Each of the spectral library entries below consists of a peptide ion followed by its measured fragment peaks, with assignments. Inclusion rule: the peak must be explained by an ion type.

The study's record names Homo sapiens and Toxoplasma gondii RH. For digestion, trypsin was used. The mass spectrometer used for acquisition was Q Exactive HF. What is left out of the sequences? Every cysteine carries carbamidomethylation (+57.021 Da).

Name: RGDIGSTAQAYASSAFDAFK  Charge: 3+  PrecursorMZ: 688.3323
mz:120.08, intensity:5, annotation:immonium F
mz:136.08, intensity:13, annotation:immonium Y
mz:147.11, intensity:4, annotation:y1
mz:235.11, intensity:5, annotation:int(AY)
mz:263.10, intensity:3, annotation:int(FD)
mz:294.18, intensity:3, annotation:y2
mz:335.17, intensity:4, annotation:b7-H2O++
mz:365.22, intensity:6, annotation:y3
mz:370.69, intensity:11, annotation:b8-H2O++
mz:379.70, intensity:4, annotation:b8++
mz:479.24, intensity:13, annotation:b10++
mz:499.26, intensity:6, annotation:b5
mz:568.28, intensity:4, annotation:b6-H2O
mz:586.29, intensity:9, annotation:b6
mz:627.31, intensity:14, annotation:y5
mz:653.30, intensity:4, annotation:y12++
mz:669.33, intensity:29, annotation:b7-H2O
mz:698.35, intensity:16, annotation:y6
mz:730.39, intensity:19, annotation:a8
mz:740.36, intensity:11, annotation:b8-H2O
mz:758.38, intensity:52, annotation:b8
mz:785.39, intensity:26, annotation:y7
mz:858.45, intensity:15, annotation:a9
mz:872.42, intensity:63, annotation:y8
mz:886.44, intensity:60, annotation:b9
mz:925.44, intensity:10, annotation:y18++
mz:929.48, intensity:50, annotation:a10
mz:943.45, intensity:56, annotation:y9
mz:957.48, intensity:100, annotation:b10
mz:1106.52, intensity:48, annotation:y10
mz:1177.56, intensity:28, annotation:y11
Assignment confidence: firm, 99%

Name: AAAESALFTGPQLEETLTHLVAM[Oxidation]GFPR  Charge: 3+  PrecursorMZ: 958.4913
mz:120.08, intensity:5, annotation:immonium F
mz:143.08, intensity:3, annotation:b2
mz:175.12, intensity:5, annotation:y1
mz:214.12, intensity:4, annotation:b3
mz:272.17, intensity:5, annotation:y2
mz:283.14, intensity:9, annotation:int(GPQ)
mz:339.20, intensity:6, annotation:int(PQL)
mz:343.16, intensity:5, annotation:b4
mz:430.19, intensity:6, annotation:b5
mz:476.27, intensity:8, annotation:y4
mz:501.23, intensity:18, annotation:b6
mz:614.31, intensity:16, annotation:b7
mz:694.34, intensity:26, annotation:y6
mz:793.41, intensity:22, annotation:y7
mz:889.47, intensity:30, annotation:y8-NH3
mz:906.49, intensity:33, annotation:y8
mz:1006.51, intensity:100, annotation:y18++
mz:1043.55, intensity:54, annotation:y9
mz:1144.59, intensity:83, annotation:b12
Assignment confidence: firm, 99%

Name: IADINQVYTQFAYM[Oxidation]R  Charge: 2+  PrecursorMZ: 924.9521
mz:175.12, intensity:1, annotation:y1
mz:300.16, intensity:10, annotation:b3
mz:342.17, intensity:2, annotation:int(NQV)
mz:356.19, intensity:2, annotation:int(INQ)
mz:414.20, intensity:1, annotation:int(ADIN)
mz:421.22, intensity:2, annotation:y3-CH4SO
mz:471.22, intensity:2, annotation:int(DINQ)
mz:485.22, intensity:3, annotation:y3
mz:492.26, intensity:4, annotation:y4-CH4SO
mz:510.26, intensity:2, annotation:b5-NH3
mz:527.28, intensity:3, annotation:b5
mz:556.25, intensity:2, annotation:y4
mz:638.32, intensity:4, annotation:b6-NH3
mz:639.33, intensity:7, annotation:y5-CH4SO
mz:653.30, intensity:1, annotation:y10-NH3++
mz:655.34, intensity:2, annotation:b6
mz:703.32, intensity:5, annotation:y5
mz:767.38, intensity:6, annotation:y6-CH4SO
mz:831.38, intensity:5, annotation:y6
mz:868.43, intensity:27, annotation:y7-CH4SO
mz:932.43, intensity:14, annotation:y7
mz:1031.50, intensity:100, annotation:y8-CH4SO
mz:1095.49, intensity:46, annotation:y8
mz:1130.57, intensity:54, annotation:y9-CH4SO
mz:1194.57, intensity:19, annotation:y9
mz:1258.62, intensity:34, annotation:y10-CH4SO
mz:1322.61, intensity:9, annotation:y10
mz:1372.67, intensity:58, annotation:y11-CH4SO
mz:1436.66, intensity:14, annotation:y11
Assignment confidence: firm, 99%

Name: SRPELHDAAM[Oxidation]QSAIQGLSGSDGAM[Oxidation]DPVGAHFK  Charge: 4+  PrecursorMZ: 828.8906
mz:453.72, intensity:8, annotation:b8++
mz:489.24, intensity:18, annotation:b9++
mz:559.30, intensity:19, annotation:y5
mz:562.76, intensity:14, annotation:b10++
mz:570.27, intensity:10, annotation:b16+++
mz:583.32, intensity:8, annotation:b5
mz:626.79, intensity:19, annotation:b11++
mz:661.30, intensity:31, annotation:b12-H2O++
mz:670.31, intensity:24, annotation:b12++
mz:696.82, intensity:55, annotation:b13-H2O++
mz:705.83, intensity:56, annotation:b13++
mz:720.38, intensity:11, annotation:b6
mz:753.35, intensity:8, annotation:b14-H2O++
mz:755.42, intensity:100, annotation:y7
mz:762.36, intensity:36, annotation:b14++
mz:835.40, intensity:12, annotation:b7
mz:846.40, intensity:7, annotation:b16-NH3++
mz:854.91, intensity:56, annotation:b16++
mz:870.45, intensity:26, annotation:y8
mz:977.47, intensity:15, annotation:b9
mz:1017.48, intensity:21, annotation:y9
mz:1124.51, intensity:17, annotation:b10
mz:1145.54, intensity:24, annotation:y11
Assignment confidence: firm, 99%